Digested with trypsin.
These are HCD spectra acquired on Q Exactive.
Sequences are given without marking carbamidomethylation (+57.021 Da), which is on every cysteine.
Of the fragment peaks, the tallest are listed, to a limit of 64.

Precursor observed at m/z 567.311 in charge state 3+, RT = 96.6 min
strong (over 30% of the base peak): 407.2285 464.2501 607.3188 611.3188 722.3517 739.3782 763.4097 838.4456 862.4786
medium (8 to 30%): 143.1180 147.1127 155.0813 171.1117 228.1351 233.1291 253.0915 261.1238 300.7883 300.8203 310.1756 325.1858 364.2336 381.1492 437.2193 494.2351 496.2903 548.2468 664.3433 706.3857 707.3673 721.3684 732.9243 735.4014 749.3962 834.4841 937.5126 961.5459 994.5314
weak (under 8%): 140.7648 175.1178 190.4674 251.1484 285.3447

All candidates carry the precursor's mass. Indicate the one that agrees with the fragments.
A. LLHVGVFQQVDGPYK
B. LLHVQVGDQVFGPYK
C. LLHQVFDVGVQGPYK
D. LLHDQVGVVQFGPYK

(D)
How many b and y ions does each candidate match? 5 for A, 8 for B, 5 for C and 15 for D.

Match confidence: 99%
Assigned peaks:
  147.1127 y1+
  155.0813 internal GP
  228.1351 internal QV
  233.1291 internal PY-CO
  251.1484 internal LH
  253.0915 internal HD
  261.1238 internal PY
  310.1756 y2+
  364.2336 b3+
  381.1492 internal HDQ
  407.2285 y3+
  464.2501 y4+
  494.2351 internal LHDQ
  607.3188 b5+
  611.3188 y5+
  706.3857 b6+
  722.3517 y6-NH3+
  739.3782 y6+
  763.4097 b7+
  834.4841 a8+
  838.4456 y7+
  862.4786 b8+
  937.5126 y8+
  961.5459 b9+
  994.5314 y9+